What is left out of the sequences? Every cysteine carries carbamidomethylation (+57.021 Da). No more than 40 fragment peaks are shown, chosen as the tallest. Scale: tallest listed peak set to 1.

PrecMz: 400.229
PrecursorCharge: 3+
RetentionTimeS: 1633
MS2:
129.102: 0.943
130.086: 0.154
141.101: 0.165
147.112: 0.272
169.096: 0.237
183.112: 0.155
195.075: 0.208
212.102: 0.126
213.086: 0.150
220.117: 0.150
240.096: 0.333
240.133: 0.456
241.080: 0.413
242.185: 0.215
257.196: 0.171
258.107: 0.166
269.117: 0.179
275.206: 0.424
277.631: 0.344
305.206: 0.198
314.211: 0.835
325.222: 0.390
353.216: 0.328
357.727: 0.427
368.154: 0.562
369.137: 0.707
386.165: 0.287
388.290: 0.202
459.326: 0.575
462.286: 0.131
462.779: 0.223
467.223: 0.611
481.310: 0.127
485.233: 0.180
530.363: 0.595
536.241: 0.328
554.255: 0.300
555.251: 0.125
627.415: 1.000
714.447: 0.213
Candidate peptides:
1. QEQVSPAAIKK: 99%
Elemental formula: C52H91N15O17; Bonds covered: 9 of 10; Precursor neutral mass: 1197.665 Da
Peak annotations: 147.11 [y1+], 275.21 [y2+], 388.29 [y3+], 459.33 [y4+], 530.36 [y5+], 627.42 [y6+], 314.21 [y6++], 714.45 [y7+], 357.73 [y7++], 258.11 [b2+], 386.17 [b3+], 485.23 [b4+], 129.10 [y1-H2O+], 130.09 [y1-NH3+], 257.20 [y2-H2O+], 462.29 [y9-H2O++], 462.78 [y9-NH3++], 240.10 [b2-H2O+], 241.08 [b2-NH3+], 368.15 [b3-H2O+], 369.14 [b3-NH3+], 467.22 [b4-H2O+], 554.26 [b5-H2O+], 141.10 [int. PA-CO], 169.10 [int. PA], 240.13 [int. PAA], 242.19 [int. IK], 353.22 [int. PAAI], 481.31 [int. PAAIK]

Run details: Origin (species): Homo sapiens. Frag. method: HCD.